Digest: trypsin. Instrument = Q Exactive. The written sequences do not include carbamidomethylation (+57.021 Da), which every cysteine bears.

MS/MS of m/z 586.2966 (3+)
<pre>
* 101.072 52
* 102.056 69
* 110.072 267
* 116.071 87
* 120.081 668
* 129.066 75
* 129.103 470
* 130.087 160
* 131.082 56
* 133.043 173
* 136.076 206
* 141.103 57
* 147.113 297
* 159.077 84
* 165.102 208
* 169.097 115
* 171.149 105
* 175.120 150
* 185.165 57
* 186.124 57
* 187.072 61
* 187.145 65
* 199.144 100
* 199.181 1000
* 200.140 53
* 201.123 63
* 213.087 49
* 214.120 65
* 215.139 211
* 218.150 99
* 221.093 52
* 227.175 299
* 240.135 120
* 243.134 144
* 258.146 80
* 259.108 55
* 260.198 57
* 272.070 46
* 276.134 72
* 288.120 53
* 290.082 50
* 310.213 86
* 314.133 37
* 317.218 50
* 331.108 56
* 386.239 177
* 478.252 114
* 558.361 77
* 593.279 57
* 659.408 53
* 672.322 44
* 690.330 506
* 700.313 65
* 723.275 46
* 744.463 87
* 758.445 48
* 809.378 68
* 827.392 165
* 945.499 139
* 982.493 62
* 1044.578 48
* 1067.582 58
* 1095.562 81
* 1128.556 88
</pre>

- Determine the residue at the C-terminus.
  Lysine, K.

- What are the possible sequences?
  1. LIIECSTIHPDTTEK, probability 99%

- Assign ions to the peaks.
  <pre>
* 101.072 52 [unassigned]
* 102.056 69 [imm. E]
* 110.072 267 [imm. H]
* 116.071 87 [unassigned]
* 120.081 668 [unassigned]
* 129.066 75 [unassigned]
* 129.103 470 [y1-18]
* 130.087 160 [y1-17]
* 131.082 56 [unassigned]
* 133.043 173 [imm. C(cam)]
* 136.076 206 [unassigned]
* 141.103 57 [unassigned]
* 147.113 297 [y1]
* 159.077 84 [unassigned]
* 165.102 208 [unassigned]
* 169.097 115 [unassigned]
* 171.149 105 [unassigned]
* 175.120 150 [unassigned]
* 185.165 57 [unassigned]
* 186.124 57 [unassigned]
* 187.072 61 [unassigned]
* 187.145 65 [unassigned]
* 199.144 100 [unassigned]
* 199.181 1000 [a2]
* 200.140 53 [unassigned]
* 201.123 63 [unassigned]
* 213.087 49 [unassigned]
* 214.120 65 [unassigned]
* 215.139 211 [unassigned]
* 218.150 99 [unassigned]
* 221.093 52 [unassigned]
* 227.175 299 [b2]
* 240.135 120 [unassigned]
* 243.134 144 [unassigned]
* 258.146 80 [y2-18]
* 259.108 55 [unassigned]
* 260.198 57 [unassigned]
* 272.070 46 [unassigned]
* 276.134 72 [unassigned]
* 288.120 53 [unassigned]
* 290.082 50 [unassigned]
* 310.213 86 [unassigned]
* 314.133 37 [internal PDT]
* 317.218 50 [unassigned]
* 331.108 56 [unassigned]
* 386.239 177 [unassigned]
* 478.252 114 [y4]
* 558.361 77 [unassigned]
* 593.279 57 [y5]
* 659.408 53 [unassigned]
* 672.322 44 [y6-18]
* 690.330 506 [y6]
* 700.313 65 [y12-18^2]
* 723.275 46 [unassigned]
* 744.463 87 [unassigned]
* 758.445 48 [unassigned]
* 809.378 68 [y7-18]
* 827.392 165 [y7]
* 945.499 139 [unassigned]
* 982.493 62 [unassigned]
* 1044.578 48 [unassigned]
* 1067.582 58 [unassigned]
* 1095.562 81 [unassigned]
* 1128.556 88 [y10]
</pre>